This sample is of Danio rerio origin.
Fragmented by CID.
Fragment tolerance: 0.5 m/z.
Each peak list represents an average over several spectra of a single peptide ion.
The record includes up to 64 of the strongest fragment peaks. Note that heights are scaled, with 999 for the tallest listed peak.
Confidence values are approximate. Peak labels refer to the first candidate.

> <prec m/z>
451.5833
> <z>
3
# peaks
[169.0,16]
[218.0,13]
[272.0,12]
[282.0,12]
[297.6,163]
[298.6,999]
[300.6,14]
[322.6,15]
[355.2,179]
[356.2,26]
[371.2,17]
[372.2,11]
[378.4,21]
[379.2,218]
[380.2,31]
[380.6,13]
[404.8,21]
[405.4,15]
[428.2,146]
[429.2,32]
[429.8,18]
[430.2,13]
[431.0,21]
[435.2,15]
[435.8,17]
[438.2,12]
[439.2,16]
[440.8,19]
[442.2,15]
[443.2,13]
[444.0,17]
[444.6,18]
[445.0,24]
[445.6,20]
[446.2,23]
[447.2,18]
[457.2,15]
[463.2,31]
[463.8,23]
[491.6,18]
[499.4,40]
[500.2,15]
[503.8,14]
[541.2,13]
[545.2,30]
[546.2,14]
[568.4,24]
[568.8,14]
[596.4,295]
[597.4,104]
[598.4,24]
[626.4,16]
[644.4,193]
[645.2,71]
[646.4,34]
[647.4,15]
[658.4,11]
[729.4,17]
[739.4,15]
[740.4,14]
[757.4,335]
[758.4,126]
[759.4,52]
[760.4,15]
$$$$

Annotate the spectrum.
499.4: y5
596.4: y6 +P
298.6: y6++
355.2: y7++ +I
404.8: y8++ +V
568.4: y11++ +EVV
545.2: b5
644.4: b6 +V
757.4: b7 +I
379.2: b7++
463.2: b9++ +PA
428.2: y4 or b4-H2O
500.2: y5 isotope
546.2: b5 isotope
597.4: y6 isotope
758.4: b7 isotope

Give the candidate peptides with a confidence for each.
GC[Carbamidomethyl]EVVVIPAGVPR - very strong, 99%

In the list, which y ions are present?
y5, y6, y7, y8 and y11.

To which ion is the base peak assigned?
Identity of m/z 298.6: y6++ - the last 6 residues (PAGVPR), charge 2+.